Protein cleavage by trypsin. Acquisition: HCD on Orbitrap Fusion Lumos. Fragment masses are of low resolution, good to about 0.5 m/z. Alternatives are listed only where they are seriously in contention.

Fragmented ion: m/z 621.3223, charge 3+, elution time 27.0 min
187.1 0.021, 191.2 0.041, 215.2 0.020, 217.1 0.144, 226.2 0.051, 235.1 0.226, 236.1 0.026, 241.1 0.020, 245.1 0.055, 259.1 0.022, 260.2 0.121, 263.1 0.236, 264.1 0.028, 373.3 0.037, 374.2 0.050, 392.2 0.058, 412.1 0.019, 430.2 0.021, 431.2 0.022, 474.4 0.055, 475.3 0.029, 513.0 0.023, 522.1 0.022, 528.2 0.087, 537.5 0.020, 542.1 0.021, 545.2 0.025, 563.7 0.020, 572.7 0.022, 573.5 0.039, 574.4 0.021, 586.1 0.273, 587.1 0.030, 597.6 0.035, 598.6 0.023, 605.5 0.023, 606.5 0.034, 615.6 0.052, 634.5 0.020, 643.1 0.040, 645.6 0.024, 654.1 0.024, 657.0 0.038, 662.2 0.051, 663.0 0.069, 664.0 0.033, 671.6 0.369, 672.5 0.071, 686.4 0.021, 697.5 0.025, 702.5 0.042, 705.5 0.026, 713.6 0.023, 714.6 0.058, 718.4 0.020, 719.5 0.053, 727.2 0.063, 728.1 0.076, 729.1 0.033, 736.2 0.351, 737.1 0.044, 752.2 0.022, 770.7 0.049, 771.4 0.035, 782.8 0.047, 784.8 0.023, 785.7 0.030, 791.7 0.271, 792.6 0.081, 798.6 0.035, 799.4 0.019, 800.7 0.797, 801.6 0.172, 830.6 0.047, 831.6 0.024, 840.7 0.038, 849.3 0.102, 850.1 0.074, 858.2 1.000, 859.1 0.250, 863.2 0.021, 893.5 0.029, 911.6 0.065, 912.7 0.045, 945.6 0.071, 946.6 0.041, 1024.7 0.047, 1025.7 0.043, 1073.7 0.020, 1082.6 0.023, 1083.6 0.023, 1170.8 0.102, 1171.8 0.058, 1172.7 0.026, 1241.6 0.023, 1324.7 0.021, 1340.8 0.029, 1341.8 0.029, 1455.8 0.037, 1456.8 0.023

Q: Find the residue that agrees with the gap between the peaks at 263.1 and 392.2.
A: The residue mass of glutamate (E) is 129.0, which matches the gap of 129.1.

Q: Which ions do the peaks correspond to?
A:
- 260.2: y2 +IK
- 373.3: y3 +I
- 474.4: y4 +T
- 573.5: y5 +V
- 702.5: y6 +E
- 830.6: y7 +K
- 945.6: y8 +D
- 1073.7: y9 +K
- 1170.8: y10 +P
- 586.1: y10++
- 643.1: y11++ +N
- 671.6: y12++ +G
- 736.2: y13++ +E
- 800.7: y14++ +E
- 858.2: y15++ +D
- 263.1: b2 +FD
- 392.2: b3 +E
- 791.7: y14-H2O++
- 245.1: b2-H2O
- 235.1: a2
- 528.2: y14-H2O+++ or y9-H2O++
- 831.6: y7 13C
- 946.6: y8 13C
- 1171.8: y10 13C

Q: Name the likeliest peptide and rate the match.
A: FDEEGNPKDKEVTIIK, probability 99%